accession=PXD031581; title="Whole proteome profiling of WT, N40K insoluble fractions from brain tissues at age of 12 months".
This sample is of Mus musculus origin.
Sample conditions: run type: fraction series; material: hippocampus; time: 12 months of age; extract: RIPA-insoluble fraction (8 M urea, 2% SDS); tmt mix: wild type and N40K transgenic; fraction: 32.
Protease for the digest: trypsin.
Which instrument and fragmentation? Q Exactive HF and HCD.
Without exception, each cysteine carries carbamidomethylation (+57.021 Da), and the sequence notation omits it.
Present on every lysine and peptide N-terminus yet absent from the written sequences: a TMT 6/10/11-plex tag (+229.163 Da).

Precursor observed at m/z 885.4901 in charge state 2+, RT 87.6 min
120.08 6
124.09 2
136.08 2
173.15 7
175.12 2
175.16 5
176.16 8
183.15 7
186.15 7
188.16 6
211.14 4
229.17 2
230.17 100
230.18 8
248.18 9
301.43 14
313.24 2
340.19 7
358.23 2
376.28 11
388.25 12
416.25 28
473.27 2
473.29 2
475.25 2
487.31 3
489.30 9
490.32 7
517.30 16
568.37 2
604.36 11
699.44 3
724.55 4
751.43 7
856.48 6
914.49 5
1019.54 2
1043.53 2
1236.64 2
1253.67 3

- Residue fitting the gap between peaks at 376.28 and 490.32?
  The residue mass of asparagine (N) is 114.04, which matches the gap of 114.04.

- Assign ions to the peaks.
  376.28 y1
490.32 y2
604.36 y3
751.43 y4
914.49 y5
1043.53 y6
1253.67 y8
416.25 b1
517.30 b2
856.48 b5
1019.54 b6
473.29 y2-17
1236.64 y8-17
388.25 a1
489.30 a2
340.19 PIE internal
120.08 imm(F)
136.08 imm(Y)
230.17 intact tag

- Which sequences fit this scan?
  WTPIEYFNNK, firm

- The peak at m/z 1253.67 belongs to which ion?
  The signal at m/z 1253.67 corresponds to y8, namely the last 8 residues (PIEYFNNK), charge 1+.

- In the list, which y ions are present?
  y1, y2, y3, y4, y5, y6 and y8.